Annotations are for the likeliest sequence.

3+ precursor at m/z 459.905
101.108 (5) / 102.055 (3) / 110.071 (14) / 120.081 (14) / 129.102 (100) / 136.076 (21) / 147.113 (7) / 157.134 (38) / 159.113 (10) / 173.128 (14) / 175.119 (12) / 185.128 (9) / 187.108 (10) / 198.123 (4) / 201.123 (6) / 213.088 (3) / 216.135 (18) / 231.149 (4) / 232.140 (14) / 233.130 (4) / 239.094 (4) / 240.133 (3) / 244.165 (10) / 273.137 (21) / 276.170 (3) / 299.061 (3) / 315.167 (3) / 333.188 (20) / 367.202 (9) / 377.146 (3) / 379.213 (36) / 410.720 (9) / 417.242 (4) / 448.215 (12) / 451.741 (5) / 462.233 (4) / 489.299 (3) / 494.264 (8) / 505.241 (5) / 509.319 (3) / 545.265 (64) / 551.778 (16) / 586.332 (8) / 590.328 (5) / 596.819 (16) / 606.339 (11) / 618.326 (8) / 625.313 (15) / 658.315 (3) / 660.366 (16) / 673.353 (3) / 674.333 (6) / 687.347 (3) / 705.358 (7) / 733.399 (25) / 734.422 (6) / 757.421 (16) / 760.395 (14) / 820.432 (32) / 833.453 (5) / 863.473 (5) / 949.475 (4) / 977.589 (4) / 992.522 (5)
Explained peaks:
- y1, 175.119
- y3, 333.188
- y5, 545.265
- y5++, 273.137
- y7, 760.395
- y10++, 494.264
- y12++, 625.313
- b2, 276.170
- b4, 448.215
- b5, 505.241
- b6, 618.326
- b7, 705.358
- b8, 833.453
- b11++, 551.778
- b7-H2O, 687.347
- a1, 101.108
- a6, 590.328
- int(GGIS), 315.167
- int(FDGG), 377.146
- imm. F, 120.081
Interpretation: KFDGGISKPDGTR, fairly high
Formula: C59H96N18O20
Explained intensity: 31%
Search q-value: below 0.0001
Stretches of unproven order: P9-D10

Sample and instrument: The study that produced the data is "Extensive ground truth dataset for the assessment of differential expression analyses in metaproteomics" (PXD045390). FASP (pure cultures, matrix 1) or S-Trap (matrices 2, 3) lysis and tryptic digestion, C18 desalting; peptides mixed at defined ratios; 1 µg on 75 cm C18 nanoLC, 140 min gradient, Orbitrap Exploris 480 DDA top15. Protease: trypsin. Fragmentation: HCD; instrument: Orbitrap Exploris 480.